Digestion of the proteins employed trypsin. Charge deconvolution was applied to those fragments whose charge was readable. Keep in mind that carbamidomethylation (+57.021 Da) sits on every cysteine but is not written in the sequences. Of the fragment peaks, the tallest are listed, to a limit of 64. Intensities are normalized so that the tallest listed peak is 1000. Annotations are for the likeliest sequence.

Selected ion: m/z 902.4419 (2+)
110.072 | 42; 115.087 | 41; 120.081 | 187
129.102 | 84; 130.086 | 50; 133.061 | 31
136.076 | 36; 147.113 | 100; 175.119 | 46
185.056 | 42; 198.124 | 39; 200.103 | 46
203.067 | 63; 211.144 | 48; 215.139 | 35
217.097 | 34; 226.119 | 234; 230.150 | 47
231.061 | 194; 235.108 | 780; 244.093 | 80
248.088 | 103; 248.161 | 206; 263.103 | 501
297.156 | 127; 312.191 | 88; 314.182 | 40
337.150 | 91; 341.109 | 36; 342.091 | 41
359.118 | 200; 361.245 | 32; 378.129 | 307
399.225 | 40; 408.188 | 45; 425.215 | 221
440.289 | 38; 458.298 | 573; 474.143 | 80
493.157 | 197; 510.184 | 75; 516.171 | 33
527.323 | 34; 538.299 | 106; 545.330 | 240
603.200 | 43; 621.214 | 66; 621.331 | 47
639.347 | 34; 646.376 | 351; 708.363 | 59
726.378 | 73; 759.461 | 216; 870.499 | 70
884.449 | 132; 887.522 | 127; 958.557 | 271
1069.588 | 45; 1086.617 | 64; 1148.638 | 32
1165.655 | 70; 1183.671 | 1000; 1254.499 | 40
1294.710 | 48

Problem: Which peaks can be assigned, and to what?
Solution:
  147.11 y1
  248.16 y2
  361.25 y3
  458.30 y4
  545.33 y5
  646.38 y6
  759.46 y7
  887.52 y8
  958.56 y9
  1086.62 y10
  1183.67 y11
  263.10 b2
  378.13 b3
  493.16 b4
  621.21 b5
  129.10 y1-H2O
  130.09 y1-NH3
  230.15 y2-H2O
  440.29 y4-H2O
  527.32 y5-H2O
  870.50 y8-NH3
  1069.59 y10-NH3
  1165.66 y11-H2O
  1294.71 y12-NH3
  603.20 b5-H2O
  235.11 a2
  198.12 int(QP-CO)
  200.10 int(QA)
  203.07 int(DD-CO)
  211.14 int(PL)
  215.14 int(IT)
  226.12 int(QP)
  231.06 int(DD)
  244.09 int(DQ)
  297.16 int(PQA)
  312.19 int(PLT)
  359.12 int(DDQ)
  399.23 int(ITSP)
  425.22 int(QPQA)
  538.30 int(PQAQI)
  639.35 int(PQAQIT)
  120.08 immonium F

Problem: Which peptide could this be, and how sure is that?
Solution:
1) DFDDQPQAQITSPLTK	secure

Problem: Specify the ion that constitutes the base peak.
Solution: The peak at m/z 1183.671 is y11: the last 11 residues (PQAQITSPLTK), charge 1+.

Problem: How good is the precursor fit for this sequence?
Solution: Theoretical m/z 902.4416; mass error +0.3 ppm.